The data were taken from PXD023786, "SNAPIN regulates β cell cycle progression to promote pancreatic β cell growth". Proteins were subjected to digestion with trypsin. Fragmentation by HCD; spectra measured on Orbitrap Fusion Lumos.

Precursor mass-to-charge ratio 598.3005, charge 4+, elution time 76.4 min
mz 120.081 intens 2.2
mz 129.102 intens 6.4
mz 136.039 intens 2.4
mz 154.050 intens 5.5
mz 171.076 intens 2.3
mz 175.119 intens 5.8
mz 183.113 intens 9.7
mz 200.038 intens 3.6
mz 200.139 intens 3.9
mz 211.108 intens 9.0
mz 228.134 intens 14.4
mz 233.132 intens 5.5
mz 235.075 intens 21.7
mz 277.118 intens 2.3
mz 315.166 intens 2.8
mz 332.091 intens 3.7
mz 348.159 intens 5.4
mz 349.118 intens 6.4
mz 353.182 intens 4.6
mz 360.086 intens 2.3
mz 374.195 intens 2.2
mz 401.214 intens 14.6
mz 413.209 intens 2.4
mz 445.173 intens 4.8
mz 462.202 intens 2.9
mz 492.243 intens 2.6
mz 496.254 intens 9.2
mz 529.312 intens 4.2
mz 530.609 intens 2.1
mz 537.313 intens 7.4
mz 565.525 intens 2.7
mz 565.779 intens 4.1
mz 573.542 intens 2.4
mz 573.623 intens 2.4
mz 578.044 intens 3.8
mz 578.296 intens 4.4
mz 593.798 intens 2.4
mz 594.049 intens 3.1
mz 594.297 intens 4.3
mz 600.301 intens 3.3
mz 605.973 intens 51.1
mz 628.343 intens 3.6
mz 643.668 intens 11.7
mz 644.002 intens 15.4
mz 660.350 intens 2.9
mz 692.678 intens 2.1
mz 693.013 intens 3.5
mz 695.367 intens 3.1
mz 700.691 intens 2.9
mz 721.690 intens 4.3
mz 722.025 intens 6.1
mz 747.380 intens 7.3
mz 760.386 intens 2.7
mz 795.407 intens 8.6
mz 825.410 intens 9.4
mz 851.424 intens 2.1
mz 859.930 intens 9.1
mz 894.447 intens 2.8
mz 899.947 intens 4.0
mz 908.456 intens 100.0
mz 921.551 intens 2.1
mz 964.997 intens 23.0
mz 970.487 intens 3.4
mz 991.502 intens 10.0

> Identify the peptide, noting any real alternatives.
LNSM(ox)LPEAERLEPFSMKPER
Confidence: firm, 99%

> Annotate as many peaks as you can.
120.081 -> imm(F) | 175.119 -> y1 | 200.139 -> a2 | 211.108 -> b2-NH3 | 228.134 -> b2 | 235.075 -> SM(ox) internal | 315.166 -> b3 | 348.159 -> SM(ox)L internal | 349.118 -> NSM(ox) internal | 374.195 -> y6^2+ | 401.214 -> y3 | 445.173 -> b4-NH3 | 462.202 -> b4 | 496.254 -> y8^2+ | 529.312 -> y4 | 530.609 -> y13^3+ | 573.623 -> y14^3+ | 593.798 -> p-H2O^4+ | 594.049 -> p-NH3^4+ | 594.297 -> p-NH3^4+ M+1 | 605.973 -> y15^3+ | 643.668 -> y16^3+ | 644.002 -> y16^3+ M+1 | 660.350 -> y5 | 692.678 -> y17^3+ | 693.013 -> y17^3+ M+1 | 695.367 -> y11^2+ | 721.690 -> y18^3+ | 722.025 -> y18^3+ M+1 | 747.380 -> y6 | 795.407 -> y13^2+ | 851.424 -> y14-NH3^2+ | 859.930 -> y14^2+ | 894.447 -> y7 | 899.947 -> y15-NH3^2+ | 908.456 -> y15^2+ | 964.997 -> y16^2+ | 991.502 -> y8

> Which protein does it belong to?
BLOC-1-related complex subunit 5 (Borcs5, Q9D920), residues 173 to 192.

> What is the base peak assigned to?
The peak at m/z 908.456 is y15^2+: the last 15 residues (PEAERLEPFSMKPER), charge 2+.

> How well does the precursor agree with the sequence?
The error is -1.7 ppm relative to the theoretical m/z of 598.3015.

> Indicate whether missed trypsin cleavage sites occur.
The number of missed sites is 1: after R10.